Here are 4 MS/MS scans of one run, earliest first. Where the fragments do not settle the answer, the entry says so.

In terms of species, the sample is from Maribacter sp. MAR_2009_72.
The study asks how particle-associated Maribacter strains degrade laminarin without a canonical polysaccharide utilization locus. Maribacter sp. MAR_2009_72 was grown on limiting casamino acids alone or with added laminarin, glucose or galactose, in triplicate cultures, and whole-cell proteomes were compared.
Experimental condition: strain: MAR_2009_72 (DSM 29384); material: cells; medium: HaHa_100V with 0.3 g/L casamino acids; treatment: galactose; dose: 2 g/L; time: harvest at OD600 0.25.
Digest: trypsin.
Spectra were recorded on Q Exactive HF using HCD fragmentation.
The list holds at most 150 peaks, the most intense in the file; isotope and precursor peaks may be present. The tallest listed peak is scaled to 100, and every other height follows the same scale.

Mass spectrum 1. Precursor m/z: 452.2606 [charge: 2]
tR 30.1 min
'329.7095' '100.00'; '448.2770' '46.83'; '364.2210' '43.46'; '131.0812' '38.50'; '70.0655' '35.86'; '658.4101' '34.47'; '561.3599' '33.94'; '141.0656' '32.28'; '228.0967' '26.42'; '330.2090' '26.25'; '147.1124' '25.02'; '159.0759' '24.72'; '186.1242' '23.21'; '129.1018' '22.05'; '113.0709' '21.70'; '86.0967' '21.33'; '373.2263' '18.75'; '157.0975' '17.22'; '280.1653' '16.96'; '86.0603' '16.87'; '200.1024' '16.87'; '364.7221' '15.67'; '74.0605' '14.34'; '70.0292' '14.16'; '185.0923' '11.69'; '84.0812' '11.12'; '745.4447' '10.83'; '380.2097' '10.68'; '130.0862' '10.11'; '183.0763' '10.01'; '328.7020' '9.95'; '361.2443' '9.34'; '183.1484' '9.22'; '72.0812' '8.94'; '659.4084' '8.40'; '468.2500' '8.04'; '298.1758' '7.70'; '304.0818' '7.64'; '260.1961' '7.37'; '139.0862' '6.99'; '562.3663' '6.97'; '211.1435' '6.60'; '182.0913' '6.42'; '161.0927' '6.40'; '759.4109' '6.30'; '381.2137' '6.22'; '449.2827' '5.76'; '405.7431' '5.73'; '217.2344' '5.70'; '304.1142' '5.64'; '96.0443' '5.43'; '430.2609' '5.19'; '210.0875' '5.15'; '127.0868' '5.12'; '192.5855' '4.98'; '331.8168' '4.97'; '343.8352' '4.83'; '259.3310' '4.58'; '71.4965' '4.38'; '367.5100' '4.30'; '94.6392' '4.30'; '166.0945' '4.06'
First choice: GTSPLSTLK (confidence 99%)
Residues the ladder does not order: G1-T2
Identified fragments:
- P immonium, 70.0655
- T immonium, 74.0605
- K-NH3 immonium, 84.0812
- L/I immonium, 86.0967
- y1-H2O, 129.1018
- y1-NH3, 130.0862
- a2, 131.0812
- b2-H2O, 141.0656
- y1, 147.1124
- SP-CO internal, 157.0975
- b2, 159.0759
- PL-CO internal, 183.1484
- SP internal, 185.0923
- PL internal, 211.1435
- b3-H2O, 228.0967
- y2, 260.1961
- SPL-H2O internal, 280.1653
- SPL internal, 298.1758
- y6^2, 329.7095
- y6^2+i, 330.2090
- y3, 361.2443
- y7-H2O^2, 364.2210
- y7-H2O^2+i, 364.7221
- y7^2, 373.2263
- y4-H2O, 430.2609
- y4, 448.2770
- y4+i, 449.2827
- y5, 561.3599
- y5+i, 562.3663
- y6, 658.4101
- y6+i, 659.4084
- y7, 745.4447

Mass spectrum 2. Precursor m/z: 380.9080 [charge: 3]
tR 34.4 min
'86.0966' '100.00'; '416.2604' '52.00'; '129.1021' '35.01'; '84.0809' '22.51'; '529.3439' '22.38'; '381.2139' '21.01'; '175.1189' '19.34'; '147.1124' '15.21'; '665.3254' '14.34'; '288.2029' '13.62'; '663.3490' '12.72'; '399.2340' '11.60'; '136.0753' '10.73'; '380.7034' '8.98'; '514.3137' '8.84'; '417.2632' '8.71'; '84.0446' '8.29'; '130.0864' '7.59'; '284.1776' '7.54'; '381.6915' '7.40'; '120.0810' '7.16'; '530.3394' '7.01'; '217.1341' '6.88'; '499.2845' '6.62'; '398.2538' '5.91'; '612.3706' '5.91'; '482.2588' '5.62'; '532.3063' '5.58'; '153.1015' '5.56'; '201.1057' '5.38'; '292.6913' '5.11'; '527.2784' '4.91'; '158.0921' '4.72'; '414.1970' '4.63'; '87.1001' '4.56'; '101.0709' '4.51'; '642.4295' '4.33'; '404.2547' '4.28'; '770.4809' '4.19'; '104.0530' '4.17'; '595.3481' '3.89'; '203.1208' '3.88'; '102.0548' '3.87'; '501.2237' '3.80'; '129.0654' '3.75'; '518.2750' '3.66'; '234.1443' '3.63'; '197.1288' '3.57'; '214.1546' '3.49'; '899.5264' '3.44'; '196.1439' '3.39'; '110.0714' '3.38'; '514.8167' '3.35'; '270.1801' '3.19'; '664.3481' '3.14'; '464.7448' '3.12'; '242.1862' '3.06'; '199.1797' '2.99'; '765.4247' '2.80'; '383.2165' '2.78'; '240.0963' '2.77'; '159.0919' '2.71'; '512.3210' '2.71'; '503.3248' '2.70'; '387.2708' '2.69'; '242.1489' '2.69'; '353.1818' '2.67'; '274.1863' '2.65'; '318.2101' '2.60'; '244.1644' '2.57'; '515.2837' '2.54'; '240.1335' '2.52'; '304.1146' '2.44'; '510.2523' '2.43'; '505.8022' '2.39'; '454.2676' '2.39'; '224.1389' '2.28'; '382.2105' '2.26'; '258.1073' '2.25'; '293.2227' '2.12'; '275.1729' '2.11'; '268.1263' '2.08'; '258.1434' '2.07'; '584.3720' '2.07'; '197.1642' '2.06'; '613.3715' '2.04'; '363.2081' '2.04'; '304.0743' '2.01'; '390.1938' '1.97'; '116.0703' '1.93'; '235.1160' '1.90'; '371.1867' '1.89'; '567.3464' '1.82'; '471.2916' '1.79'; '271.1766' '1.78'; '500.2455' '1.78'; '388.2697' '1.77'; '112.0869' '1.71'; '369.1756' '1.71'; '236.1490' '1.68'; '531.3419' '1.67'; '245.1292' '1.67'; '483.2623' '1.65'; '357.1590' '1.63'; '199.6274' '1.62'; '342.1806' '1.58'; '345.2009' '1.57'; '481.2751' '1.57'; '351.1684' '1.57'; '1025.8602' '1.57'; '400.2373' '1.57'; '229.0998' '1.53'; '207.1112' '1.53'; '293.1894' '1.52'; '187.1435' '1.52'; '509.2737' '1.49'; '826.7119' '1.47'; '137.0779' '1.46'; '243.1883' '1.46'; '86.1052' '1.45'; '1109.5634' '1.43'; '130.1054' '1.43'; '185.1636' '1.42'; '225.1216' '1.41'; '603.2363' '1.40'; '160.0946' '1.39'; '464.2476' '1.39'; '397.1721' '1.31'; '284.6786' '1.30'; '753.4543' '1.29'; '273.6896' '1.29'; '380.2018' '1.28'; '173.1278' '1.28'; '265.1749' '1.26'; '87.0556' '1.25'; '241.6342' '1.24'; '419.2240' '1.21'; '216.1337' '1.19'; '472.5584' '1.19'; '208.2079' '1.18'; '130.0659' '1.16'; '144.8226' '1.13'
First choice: IKEQLLQIR (confidence 99%)
Residues the ladder does not order: none
Identified fragments:
- E-H2O immonium, 84.0446
- K-NH3 immonium, 84.0809
- L/I immonium, 86.0966
- L/I immonium+i, 87.1001
- Q immonium, 101.0709
- E immonium, 102.0548
- R-NH3 immonium, 112.0869
- y1-NH3, 158.0921
- y1, 175.1189
- QL-CO internal, 214.1546
- EQ-H2O internal, 240.0963
- KE-H2O internal, 240.1335
- b4-NH3^2, 241.6342
- QL internal, 242.1489
- b2, 242.1862
- EQ internal, 258.1073
- KE internal, 258.1434
- y4^2, 265.1749
- y2-NH3, 271.1766
- y2, 288.2029
- y3-NH3, 399.2340
- y3-NH3+i, 400.2373
- y3, 416.2604
- y3+i, 417.2632
- a4, 471.2916
- b4-H2O, 481.2751
- b4-NH3, 482.2588
- b4-NH3+i, 483.2623
- b4, 499.2845
- y8-NH3^2, 505.8022
- y4-NH3, 512.3210
- y8^2, 514.3137
- y8^2+i, 514.8167
- y4, 529.3439
- a5, 584.3720
- b5-NH3, 595.3481
- b5, 612.3706
- b5+i, 613.3715
- y5, 642.4295
- y6-NH3, 753.4543
- y6, 770.4809
- y7, 899.5264

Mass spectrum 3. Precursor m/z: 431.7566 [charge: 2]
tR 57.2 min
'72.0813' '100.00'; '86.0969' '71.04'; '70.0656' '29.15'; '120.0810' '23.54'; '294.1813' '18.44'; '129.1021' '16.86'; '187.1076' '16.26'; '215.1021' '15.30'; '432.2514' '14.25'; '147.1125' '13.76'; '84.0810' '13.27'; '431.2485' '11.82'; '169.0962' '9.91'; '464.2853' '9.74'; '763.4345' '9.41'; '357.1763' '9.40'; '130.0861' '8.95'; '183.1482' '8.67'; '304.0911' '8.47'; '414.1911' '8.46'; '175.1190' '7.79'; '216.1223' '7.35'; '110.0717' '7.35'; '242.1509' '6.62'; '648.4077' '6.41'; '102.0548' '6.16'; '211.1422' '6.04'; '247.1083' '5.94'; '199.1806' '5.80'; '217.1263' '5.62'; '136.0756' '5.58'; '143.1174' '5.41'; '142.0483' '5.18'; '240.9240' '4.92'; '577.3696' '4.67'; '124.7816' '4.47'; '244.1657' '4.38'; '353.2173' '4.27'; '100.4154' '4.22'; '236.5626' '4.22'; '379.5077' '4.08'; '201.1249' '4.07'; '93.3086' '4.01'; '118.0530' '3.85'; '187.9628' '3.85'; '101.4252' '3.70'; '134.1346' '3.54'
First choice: VDAIGIFK (confidence 50%); alternatively VDALGIFK (confidence 50%)
Mass alone cannot separate the I and L versions.
Identified fragments (first sequence):
- V immonium, 72.0813
- K-NH3 immonium, 84.0810
- L/I immonium, 86.0969
- F immonium, 120.0810
- y1-H2O, 129.1021
- y1-NH3, 130.0861
- y1, 147.1125
- a2, 187.1076
- b2, 215.1021
- AIG internal, 242.1509
- y2, 294.1813
- DAIG internal, 357.1763
- y4, 464.2853
- y5, 577.3696
- y6, 648.4077
- y7, 763.4345

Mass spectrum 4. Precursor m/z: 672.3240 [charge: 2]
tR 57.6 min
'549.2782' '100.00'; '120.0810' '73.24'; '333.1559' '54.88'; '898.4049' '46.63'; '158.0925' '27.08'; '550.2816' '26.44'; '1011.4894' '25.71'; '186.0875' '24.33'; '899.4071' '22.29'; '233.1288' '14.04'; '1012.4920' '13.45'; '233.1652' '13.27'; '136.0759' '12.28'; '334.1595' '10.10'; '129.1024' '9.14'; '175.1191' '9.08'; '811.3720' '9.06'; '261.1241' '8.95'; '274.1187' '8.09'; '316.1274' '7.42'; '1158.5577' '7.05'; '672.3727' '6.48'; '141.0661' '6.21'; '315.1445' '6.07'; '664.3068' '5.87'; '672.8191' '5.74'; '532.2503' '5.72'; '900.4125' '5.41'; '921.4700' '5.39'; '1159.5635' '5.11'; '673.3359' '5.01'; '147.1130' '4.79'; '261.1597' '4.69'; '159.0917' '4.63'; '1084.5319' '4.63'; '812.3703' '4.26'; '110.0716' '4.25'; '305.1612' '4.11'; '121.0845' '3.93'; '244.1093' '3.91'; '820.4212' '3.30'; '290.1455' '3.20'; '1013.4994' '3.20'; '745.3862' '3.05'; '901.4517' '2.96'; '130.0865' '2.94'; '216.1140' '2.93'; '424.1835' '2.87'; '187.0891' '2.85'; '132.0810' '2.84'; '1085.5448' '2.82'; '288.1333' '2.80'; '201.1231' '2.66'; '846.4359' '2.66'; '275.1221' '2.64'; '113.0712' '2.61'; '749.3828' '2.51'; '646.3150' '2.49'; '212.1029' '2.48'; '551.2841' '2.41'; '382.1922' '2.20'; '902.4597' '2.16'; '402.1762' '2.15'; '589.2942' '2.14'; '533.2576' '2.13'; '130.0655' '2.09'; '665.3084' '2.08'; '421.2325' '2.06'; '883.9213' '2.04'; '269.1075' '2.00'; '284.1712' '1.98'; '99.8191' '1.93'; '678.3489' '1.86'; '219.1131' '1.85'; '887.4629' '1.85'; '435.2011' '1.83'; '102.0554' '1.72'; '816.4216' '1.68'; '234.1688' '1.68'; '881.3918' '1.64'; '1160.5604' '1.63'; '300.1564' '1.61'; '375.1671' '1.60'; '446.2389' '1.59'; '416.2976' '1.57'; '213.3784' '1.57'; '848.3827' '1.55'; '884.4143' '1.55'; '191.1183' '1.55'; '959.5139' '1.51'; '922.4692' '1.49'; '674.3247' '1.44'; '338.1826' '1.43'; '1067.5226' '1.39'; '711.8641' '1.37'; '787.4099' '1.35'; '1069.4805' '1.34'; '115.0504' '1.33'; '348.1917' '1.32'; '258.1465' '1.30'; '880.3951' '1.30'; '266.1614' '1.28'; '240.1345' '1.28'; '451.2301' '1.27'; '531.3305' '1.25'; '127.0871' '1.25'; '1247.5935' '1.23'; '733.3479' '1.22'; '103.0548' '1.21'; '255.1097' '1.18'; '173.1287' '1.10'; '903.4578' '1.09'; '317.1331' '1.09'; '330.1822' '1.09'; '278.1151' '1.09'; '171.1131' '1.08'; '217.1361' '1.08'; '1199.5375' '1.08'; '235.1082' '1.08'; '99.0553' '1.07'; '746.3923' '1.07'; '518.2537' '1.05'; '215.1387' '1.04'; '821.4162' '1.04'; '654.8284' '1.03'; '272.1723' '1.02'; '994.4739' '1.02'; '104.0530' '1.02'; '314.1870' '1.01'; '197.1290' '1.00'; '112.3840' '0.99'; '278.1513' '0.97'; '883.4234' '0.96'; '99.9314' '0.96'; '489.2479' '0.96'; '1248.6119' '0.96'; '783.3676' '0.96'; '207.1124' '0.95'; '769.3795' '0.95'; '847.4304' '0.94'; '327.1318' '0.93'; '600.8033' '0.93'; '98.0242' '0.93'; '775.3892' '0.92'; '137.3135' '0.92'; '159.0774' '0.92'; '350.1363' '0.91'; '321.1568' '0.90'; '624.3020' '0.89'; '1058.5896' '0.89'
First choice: NAFISFDPNYR (confidence 99%)
Residues the ladder does not order: N1-A2, P8-N9
Identified fragments:
- F immonium, 120.0810
- F immonium+i, 121.0845
- Y immonium, 136.0759
- a2, 158.0925
- IS-CO internal, 173.1287
- y1, 175.1191
- b2, 186.0875
- b2+i, 187.0891
- AF-CO internal, 191.1183
- IS internal, 201.1231
- SF-CO internal, 207.1124
- PN internal, 212.1029
- AF internal, 219.1131
- FI-CO internal, 233.1652
- FI-CO internal+i, 234.1688
- SF internal, 235.1082
- FI internal, 261.1597
- NY internal, 278.1151
- a3, 305.1612
- b3-H2O, 315.1445
- b3-NH3, 316.1274
- b3-NH3+i, 317.1331
- y2-NH3, 321.1568
- DPN internal, 327.1318
- FIS-H2O internal, 330.1822
- b3, 333.1559
- b3+i, 334.1595
- y2, 338.1826
- FIS internal, 348.1917
- SFD internal, 350.1363
- PNY internal, 375.1671
- y3-NH3, 435.2011
- b4, 446.2389
- y4-NH3, 532.2503
- y4-NH3+i, 533.2576
- y4, 549.2782
- y4+i, 550.2816
- y4+2i, 551.2841
- y5, 664.3068
- y5+i, 665.3084
- y6, 811.3720
- y6+i, 812.3703
- y7-H2O, 880.3951
- y7, 898.4049
- y7+i, 899.4071
- y7+2i, 900.4125
- y8, 1011.4894
- y8+i, 1012.4920
- y8+2i, 1013.4994
- y9, 1158.5577
- y9+i, 1159.5635
- y9+2i, 1160.5604
Looks chimeric with: RPFTDGLNVEAAGVALDDR [z=3] - y2 290.1455, y4 518.2537, y5 589.2942, b6 674.3247, y7 745.3862, b7 787.4099, y8 816.4216, y9 887.4629, b8 901.4517